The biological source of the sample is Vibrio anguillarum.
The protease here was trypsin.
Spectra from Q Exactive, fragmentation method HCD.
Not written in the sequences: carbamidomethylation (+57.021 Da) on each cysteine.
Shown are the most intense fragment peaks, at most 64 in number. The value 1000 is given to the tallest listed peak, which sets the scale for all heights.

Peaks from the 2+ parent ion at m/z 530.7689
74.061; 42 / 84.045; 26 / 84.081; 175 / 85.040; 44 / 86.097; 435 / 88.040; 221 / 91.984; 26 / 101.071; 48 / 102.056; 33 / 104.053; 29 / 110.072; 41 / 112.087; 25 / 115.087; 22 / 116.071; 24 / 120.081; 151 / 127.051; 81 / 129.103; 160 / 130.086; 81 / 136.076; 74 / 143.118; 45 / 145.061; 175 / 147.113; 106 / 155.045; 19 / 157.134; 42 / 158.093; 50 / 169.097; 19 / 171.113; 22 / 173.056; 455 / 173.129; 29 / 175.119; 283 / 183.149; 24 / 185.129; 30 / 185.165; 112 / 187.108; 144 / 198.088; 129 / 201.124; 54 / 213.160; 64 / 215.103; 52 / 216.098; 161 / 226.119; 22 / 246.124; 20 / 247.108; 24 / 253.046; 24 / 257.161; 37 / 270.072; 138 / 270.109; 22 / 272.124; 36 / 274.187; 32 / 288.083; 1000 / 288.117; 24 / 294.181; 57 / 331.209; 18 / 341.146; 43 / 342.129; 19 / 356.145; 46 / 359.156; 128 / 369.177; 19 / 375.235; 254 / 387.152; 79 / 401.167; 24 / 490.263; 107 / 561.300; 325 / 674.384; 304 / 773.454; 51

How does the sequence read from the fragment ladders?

The precursor at m/z 530.7689 with charge 2+ has a neutral mass of 1059.523 Da.

In the y series, reading runs from the C-terminus and begins at water plus a proton (19.018):
y1 175.119: +156.101 = R
y2 274.187: +99.068 = V
y3 375.235: +101.048 = T
y4 490.263: +115.028 = D
y5 561.300: +71.037 = A
y6 674.384: +113.084 = L/I
y7 773.454: +99.070 = V
Intact peptide (MH+) less the final y ion: 287.08 = an unresolved gap

b fragments, read from the N-terminus, starting with one proton (1.007):
b2 173.056: +172.049 = maybe D + G; order not shown
b3 288.083: +115.027 = D
b4 387.152: +99.069 = V

What the steps support is [gap 172.049]DVLADTVR; they leave the rest open. Each L may be isoleucine.

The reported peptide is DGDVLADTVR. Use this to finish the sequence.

DG accounts for the 172.049 gap (calc. 172.048).
Total: 1059.520 Da calculated, 1059.523 Da from the precursor.

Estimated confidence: almost certain, 99%
Assignments: [(74.061, "imm(T)"), (86.097, "imm(L/I)"), (88.040, "a1"), (112.087, "imm(R-NH3)"), (145.061, "a2"), (155.045, "b2-H2O"), (157.134, "internal LA-CO"), (158.093, "y1-NH3"), (173.056, "b2"), (173.129, "internal TV-CO"), (175.119, "y1"), (185.129, "internal LA"), (185.165, "internal VL-CO"), (187.108, "internal DV-CO"), (201.124, "internal TV"), (213.160, "internal VL"), (215.103, "internal DV"), (257.161, "y2-NH3"), (270.072, "b3-H2O"), (270.109, "internal ADT-H2O"), (272.124, "internal GDV"), (274.187, "y2"), (288.083, "b3"), (288.117, "internal ADT"), (359.156, "a4"), (375.235, "y3"), (387.152, "b4"), (490.263, "y4"), (561.300, "y5"), (674.384, "y6"), (773.454, "y7")]